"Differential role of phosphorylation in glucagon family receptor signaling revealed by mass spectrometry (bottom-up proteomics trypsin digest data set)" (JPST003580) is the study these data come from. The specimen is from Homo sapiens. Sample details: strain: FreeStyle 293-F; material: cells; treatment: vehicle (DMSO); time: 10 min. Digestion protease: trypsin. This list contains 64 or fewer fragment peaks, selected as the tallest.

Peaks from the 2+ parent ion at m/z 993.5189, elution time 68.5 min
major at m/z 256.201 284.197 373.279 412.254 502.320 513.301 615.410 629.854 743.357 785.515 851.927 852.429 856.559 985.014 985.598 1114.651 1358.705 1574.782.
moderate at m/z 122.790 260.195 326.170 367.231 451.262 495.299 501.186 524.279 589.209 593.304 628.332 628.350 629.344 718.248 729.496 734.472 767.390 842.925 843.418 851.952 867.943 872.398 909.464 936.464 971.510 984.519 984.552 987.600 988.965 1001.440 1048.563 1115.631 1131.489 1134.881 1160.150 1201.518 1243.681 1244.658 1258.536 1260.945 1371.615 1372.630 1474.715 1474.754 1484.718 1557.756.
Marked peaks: 260.20 -> y2, 373.28 -> y3, 502.32 -> y4, 615.41 -> y5, 785.52 -> y7, 856.56 -> y8, 985.60 -> y9, 1114.65 -> y10, 1243.68 -> y11, 1358.71 -> y12, 1574.78 -> y14, 851.93 -> y15^2+, 284.20 -> b2, 412.25 -> b3, 513.30 -> b4, 628.33 -> b5, 743.36 -> b6, 872.40 -> b7, 1001.44 -> b8, 1201.52 -> b10, 1258.54 -> b11, 1371.62 -> b12, 1484.72 -> b13, 1557.76 -> y14-17, 842.93 -> y15-18^2+, 843.42 -> y15-17^2+, 495.30 -> b4-18, 256.20 -> a2, 984.52 -> prec-18^2+, 985.01 -> prec-17^2+, 852.43 -> y15^2+ isotope
Best hit: (+57.02)-LLQTDDEEEAGLLELLK
Match confidence: 75%
Measured neutral mass: 1985.023 Da